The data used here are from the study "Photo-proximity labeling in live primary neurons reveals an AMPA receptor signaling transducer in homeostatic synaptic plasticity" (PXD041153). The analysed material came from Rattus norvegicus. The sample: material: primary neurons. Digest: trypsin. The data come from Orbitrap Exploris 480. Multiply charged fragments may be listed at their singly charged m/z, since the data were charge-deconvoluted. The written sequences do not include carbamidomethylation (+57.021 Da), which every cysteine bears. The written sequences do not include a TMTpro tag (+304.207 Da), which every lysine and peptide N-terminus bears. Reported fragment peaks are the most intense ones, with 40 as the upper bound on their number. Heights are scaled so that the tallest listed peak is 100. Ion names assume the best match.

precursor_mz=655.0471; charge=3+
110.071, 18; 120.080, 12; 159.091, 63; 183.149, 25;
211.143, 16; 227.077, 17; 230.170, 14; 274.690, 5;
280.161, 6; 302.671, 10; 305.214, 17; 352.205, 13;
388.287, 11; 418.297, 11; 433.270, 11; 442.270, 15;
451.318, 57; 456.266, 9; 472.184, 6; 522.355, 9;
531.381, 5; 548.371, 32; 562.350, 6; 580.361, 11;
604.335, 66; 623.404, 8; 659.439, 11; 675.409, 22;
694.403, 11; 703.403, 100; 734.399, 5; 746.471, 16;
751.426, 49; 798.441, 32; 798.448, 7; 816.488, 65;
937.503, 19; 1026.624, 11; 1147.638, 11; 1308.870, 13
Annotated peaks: 159.091 [imm(W)] | 183.149 [internal LP-CO] | 211.143 [internal LP] | 305.214 [intact tag] | 433.270 [b1+] | 451.318 [y1+] | 562.350 [y2-H2O+] | 580.361 [y2+] | 604.335 [b3+] | 675.409 [a4+] | 694.403 [y3+] | 703.403 [b4+] | 734.399 [y4-NH3+] | 751.426 [y4+] | 816.488 [b5+] | 937.503 [y5+] | 1026.624 [b7+] | 1147.638 [y7+]
Top hit: QGNVLPLWGNEK
Conf.: near certain
Other contenders: none
Chemical formula: C77[13C]14H145N19[15N]4O24
Precursor error: +0.5 ppm
Matched intensity: 67%
Bonds covered: 9 of 11
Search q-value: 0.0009
Source protein: Pre-mRNA-splicing factor 38B (Prpf38b, Q6AXY7)
Residues: 43-54
Protein's organism: Rattus norvegicus
Residues the ladder does not order: G2-N3, P6-L7